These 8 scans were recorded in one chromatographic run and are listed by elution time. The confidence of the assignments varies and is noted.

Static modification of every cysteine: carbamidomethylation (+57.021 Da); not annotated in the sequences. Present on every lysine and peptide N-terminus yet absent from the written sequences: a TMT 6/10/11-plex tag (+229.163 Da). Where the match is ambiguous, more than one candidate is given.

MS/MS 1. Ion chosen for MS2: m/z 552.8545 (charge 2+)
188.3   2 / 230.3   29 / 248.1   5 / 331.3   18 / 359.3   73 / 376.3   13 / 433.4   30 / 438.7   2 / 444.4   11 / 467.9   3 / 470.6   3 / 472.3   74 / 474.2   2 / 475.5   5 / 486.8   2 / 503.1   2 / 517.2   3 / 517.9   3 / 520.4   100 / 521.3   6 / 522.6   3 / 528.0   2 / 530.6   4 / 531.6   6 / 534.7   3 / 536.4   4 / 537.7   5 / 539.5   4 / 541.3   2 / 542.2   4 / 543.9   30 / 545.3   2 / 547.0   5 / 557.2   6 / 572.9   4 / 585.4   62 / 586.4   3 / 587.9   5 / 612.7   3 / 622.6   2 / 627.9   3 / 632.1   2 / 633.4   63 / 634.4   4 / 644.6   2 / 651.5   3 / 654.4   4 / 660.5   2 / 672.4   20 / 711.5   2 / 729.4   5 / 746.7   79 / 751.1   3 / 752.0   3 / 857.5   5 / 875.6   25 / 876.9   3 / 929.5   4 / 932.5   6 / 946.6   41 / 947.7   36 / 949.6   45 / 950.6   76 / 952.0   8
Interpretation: not identified

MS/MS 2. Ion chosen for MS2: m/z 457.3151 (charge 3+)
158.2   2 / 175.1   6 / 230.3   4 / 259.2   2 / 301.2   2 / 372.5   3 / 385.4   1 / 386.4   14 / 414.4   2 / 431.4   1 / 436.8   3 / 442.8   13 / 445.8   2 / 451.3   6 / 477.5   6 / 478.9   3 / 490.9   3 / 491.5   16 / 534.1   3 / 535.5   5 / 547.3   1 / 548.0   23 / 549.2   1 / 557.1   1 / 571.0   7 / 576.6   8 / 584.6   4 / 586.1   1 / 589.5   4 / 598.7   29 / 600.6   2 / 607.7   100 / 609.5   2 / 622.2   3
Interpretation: AIKPILTR
Confidence: 0.90
Modifications: only the fixed ones
Peak assignments: 598.7 b7 2+, 548.0 b6 2+, 491.5 b5 2+, 386.4 b3 2+ or a2, 175.1 y1, 535.5 y7 2+, 478.9 y6 2+, 301.2 b1

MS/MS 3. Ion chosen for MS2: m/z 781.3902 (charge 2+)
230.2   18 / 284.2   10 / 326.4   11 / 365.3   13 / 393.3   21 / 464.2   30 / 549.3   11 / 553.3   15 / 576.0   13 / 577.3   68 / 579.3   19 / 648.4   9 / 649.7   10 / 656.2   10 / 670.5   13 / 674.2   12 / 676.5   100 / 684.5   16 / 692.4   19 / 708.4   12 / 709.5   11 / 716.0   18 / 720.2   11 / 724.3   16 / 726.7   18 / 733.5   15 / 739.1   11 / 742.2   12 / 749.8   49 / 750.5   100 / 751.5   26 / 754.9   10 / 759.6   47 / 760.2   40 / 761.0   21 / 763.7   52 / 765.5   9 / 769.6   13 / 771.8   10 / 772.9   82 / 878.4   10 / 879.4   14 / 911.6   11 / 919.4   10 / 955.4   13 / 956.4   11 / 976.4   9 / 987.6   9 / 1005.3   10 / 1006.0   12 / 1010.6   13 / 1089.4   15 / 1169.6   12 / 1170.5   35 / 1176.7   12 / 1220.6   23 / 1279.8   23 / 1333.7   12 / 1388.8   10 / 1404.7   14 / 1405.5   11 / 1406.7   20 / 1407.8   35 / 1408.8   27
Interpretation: YCMGLTYTPAR
Confidence: 0.30
Peak assignments: 393.3 b1, 684.5 b3, 553.3 b2, 955.4 b6, 365.3 a1, 708.4 y6, 1169.6 y10, 656.2 a3, 878.4 y8

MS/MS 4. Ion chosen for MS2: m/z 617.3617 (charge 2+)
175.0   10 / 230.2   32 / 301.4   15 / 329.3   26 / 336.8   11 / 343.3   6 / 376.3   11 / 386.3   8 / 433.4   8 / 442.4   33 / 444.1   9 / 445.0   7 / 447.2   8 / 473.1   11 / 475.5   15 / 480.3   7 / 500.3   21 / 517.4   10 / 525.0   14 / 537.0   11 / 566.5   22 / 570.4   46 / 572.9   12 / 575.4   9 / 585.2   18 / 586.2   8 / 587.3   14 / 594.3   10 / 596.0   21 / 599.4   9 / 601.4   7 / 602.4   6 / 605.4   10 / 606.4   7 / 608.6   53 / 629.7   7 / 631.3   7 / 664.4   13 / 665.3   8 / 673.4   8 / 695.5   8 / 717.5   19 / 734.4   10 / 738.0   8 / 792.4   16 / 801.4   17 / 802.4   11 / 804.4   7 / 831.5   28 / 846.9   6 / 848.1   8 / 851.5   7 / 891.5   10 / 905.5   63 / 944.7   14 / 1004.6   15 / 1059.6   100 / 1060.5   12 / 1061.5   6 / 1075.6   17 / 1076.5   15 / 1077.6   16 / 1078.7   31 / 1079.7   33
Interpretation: VLQFNLDR
Confidence: 0.98
Modifications: only the fixed ones
Peak assignments: 1059.6 b7, 905.5 y7, 608.6 precursor-H2O 2+, 570.4 b3, 442.4 b2, 831.5 b5, 329.3 b1, 717.5 b4, 792.4 y6, 301.4 a1, 944.7 b6, 664.4 y5, 1060.5 b7 13C, 175.0 y1, 517.4 y4, 665.3 y5 13C

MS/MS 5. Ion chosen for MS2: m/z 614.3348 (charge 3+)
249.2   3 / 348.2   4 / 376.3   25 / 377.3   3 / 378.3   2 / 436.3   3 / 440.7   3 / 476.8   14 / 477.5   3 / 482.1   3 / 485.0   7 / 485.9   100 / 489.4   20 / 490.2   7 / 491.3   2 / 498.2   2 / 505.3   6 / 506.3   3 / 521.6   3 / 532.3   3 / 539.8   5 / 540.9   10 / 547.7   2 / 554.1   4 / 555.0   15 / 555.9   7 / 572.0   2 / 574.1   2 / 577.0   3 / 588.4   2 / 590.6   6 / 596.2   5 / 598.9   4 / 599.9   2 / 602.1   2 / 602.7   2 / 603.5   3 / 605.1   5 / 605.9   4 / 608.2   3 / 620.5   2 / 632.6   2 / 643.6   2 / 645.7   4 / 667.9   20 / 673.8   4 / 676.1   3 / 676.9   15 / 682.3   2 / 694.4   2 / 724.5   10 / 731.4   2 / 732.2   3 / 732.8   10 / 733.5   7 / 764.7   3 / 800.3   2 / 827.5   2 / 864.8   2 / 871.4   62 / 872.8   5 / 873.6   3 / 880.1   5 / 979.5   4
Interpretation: EDYYAPPWTLK
Confidence: 0.95
Modifications: only the fixed ones
Peak assignments: 485.9 y6 2+, 871.4 b5, 376.3 y1, 667.9 b9-H2O 2+, 489.4 y2, 676.9 b9 2+, 476.8 y6-H2O 2+, 724.5 b10-H2O 2+, 490.2 y2 13C, 590.6 y3, 377.3 y1 13C, 800.3 b4

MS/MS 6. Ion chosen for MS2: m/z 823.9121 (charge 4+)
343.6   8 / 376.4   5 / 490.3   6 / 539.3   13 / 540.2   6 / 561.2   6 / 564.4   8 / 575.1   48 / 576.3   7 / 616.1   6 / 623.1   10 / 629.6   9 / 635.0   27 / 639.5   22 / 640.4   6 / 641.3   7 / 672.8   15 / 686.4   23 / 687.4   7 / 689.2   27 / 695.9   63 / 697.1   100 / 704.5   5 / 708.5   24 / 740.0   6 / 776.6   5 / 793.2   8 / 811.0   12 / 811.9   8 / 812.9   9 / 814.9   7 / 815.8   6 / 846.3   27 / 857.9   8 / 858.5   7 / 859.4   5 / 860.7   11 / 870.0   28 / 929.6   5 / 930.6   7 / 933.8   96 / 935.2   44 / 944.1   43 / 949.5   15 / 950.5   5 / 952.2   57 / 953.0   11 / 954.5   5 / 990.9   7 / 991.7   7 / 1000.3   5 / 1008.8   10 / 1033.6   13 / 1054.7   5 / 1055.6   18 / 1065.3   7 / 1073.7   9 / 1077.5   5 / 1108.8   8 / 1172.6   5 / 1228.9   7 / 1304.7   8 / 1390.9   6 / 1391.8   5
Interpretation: none found

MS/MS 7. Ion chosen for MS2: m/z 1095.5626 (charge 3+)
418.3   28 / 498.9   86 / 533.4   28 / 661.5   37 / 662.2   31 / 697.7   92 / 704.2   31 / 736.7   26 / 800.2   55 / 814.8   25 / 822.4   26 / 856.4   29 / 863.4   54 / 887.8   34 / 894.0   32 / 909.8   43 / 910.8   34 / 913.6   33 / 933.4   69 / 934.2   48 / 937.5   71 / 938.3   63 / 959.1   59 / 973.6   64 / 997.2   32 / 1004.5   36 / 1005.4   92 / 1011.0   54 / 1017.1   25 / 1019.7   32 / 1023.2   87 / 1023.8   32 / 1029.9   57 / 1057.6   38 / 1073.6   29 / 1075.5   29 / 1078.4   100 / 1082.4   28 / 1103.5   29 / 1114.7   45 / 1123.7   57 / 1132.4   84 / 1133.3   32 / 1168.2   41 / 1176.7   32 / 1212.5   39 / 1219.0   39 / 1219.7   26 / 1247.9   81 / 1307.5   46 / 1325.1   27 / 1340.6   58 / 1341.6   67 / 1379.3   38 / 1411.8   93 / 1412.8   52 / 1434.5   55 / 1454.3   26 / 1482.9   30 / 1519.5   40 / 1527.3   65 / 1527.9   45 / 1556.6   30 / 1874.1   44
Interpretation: ATPGAGAAAVADGTAPAGIETTTVAAMEALWGR
Confidence: 0.90
Modifications: only the fixed ones
Peak assignments: 1411.8 b15, 937.5 y18 2+, 933.4 y8, 1527.3 b31 2+, 1340.6 b14, 1434.5 b30 2+, 1412.8 b15 13C, 934.2 y8 13C, 1212.5 b26 2+, 1004.5 y9, 1176.7 b25 2+, 1023.8 y20 2+, 1103.5 y10, 418.3 y3, 1082.4 b23-H2O 2+

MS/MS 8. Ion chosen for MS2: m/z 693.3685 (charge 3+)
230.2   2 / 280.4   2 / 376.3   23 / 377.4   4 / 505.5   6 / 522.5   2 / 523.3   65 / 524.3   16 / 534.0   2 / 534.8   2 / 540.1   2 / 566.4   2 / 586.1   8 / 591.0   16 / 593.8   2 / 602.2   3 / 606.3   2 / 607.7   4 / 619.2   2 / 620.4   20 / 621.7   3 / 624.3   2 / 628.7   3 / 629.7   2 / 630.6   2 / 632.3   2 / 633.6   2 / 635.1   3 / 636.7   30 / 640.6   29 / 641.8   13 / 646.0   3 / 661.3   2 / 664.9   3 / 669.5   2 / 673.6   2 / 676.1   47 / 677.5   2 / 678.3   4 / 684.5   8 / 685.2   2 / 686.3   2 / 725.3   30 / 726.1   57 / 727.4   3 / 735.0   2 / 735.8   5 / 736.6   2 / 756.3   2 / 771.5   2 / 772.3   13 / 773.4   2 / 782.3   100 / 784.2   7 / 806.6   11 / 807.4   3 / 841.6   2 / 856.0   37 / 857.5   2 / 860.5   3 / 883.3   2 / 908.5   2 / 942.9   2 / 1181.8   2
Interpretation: unassigned

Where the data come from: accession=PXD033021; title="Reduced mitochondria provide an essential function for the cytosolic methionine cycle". The sample under study is from Paratrimastix pyriformis. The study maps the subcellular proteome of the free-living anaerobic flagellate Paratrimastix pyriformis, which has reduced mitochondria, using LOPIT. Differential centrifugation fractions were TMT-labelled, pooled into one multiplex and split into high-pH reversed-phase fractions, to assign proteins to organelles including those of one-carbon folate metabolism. Experimental condition: material: cells; tmt channels: differential centrifugation subcellular fractions (LOPIT). The protease used was trypsin. Instrument: Orbitrap Fusion; fragmentation: CID. Fragment masses are of low resolution, good to about 0.5 m/z.